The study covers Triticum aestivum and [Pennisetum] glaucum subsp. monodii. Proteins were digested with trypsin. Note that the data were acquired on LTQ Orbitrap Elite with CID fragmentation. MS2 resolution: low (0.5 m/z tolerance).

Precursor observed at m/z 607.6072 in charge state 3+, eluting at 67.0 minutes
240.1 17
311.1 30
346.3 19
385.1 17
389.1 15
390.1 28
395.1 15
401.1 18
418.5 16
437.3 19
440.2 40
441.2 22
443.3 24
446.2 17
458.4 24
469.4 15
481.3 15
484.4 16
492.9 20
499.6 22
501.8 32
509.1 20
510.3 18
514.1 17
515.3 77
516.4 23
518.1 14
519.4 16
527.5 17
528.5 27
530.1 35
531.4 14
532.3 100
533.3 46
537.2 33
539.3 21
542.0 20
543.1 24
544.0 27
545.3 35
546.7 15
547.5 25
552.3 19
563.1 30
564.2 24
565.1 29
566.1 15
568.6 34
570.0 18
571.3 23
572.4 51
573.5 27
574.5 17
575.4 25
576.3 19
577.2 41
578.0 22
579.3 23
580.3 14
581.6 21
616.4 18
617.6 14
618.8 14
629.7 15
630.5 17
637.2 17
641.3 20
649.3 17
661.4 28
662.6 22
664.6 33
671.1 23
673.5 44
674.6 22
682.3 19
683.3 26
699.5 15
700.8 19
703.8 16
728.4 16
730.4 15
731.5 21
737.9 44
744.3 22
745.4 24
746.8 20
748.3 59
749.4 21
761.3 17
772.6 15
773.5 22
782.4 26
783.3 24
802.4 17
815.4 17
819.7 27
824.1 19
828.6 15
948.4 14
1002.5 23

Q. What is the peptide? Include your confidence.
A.
1) EQAESAQEEASEWK[Carbamyl]R, 90%

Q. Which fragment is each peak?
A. 346.3: y2 +K[Carbamyl]R; 532.3: y3 +W; 661.4: y4 +E; 748.3: y5 +S; 782.4: y13^2; 545.3: b5; 616.4: b6 +A; 437.3: b8^2 +QE; 1002.5: b9 +E; 501.8: b9^2; 537.2: b10^2 +A; 824.1: b14^2; 730.4: y5-18; 731.5: y5-17; 533.3: y3+i; 749.4: y5+i

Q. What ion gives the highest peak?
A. You are looking at y3 at m/z 532.3, which corresponds to the last 3 residues (WKR), charge 1+.